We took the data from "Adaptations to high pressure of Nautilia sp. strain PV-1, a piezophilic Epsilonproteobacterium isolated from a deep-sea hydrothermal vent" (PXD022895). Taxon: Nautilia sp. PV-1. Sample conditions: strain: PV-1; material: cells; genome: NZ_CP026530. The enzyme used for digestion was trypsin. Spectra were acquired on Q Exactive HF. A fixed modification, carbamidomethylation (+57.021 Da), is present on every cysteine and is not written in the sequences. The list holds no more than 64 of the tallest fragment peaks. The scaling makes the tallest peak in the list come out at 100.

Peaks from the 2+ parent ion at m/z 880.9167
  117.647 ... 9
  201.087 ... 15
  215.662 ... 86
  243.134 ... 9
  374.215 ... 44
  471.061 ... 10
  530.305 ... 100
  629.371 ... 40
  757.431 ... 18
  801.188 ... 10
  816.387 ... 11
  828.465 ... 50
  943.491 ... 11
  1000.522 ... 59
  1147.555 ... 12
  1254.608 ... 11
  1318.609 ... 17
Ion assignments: 201.087: b2 | 243.134: internal-EI | 374.215: y3 | 530.305: y5 | 629.371: y6 | 757.431: y7 | 828.465: y8 | 943.491: y9 | 1000.522: y10 | 1147.555: y11 | 1318.609: y13
Sequence: AEIEGNM(+15.99)GDAQVGVQAR (99%)
Calculated monoisotopic mass: 1759.8159 Da
Matched intensity: 73%
Measured neutral mass: 1759.819 Da